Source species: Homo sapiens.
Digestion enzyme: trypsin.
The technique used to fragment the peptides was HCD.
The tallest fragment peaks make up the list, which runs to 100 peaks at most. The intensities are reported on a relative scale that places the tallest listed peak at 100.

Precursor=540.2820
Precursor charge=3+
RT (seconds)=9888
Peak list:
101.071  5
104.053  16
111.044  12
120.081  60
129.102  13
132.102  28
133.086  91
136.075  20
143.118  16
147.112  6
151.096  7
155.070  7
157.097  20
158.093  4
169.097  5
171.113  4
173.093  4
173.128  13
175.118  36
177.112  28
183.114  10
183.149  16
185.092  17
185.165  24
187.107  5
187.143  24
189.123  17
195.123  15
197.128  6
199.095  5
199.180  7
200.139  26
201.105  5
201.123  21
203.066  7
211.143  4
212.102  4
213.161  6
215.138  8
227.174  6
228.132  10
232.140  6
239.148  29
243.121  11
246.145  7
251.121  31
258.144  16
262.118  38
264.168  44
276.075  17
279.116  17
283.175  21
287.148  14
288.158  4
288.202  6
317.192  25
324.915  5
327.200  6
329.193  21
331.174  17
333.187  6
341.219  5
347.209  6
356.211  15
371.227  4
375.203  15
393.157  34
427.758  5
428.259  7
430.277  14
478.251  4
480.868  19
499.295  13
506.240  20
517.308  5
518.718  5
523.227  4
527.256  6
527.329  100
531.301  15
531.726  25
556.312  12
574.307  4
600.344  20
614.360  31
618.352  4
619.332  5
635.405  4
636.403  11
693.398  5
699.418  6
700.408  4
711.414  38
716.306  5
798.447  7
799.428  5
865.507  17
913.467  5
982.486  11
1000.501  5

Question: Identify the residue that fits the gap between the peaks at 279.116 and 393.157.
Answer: Observed difference: 114.041. Matching residue: asparagine (N). Residue mass: 114.043.

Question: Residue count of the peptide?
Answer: Residues: 15.

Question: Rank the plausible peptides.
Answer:
  MFNIISDSPSPIAAR | very strong, 99%

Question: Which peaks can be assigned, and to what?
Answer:
y1 175.118
y3 317.192
y4 430.277
y5 527.329
y5++ 264.168
y6 614.360
y7 711.414
y7++ 356.211
y8 798.447
y9 913.467
y10 1000.501
b2 279.116
b3 393.157
b4 506.240
b5 619.332
y1-NH3 158.093
y7-H2O 693.398
y7-H2O++ 347.209
y10-H2O 982.486
a2 251.121
a4 478.251
internal-NII 341.219
internal-FNI 375.203
imm M 104.053
imm F 120.081

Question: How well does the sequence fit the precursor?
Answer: The m/z calculates to 540.2801, so the error is +3.5 ppm.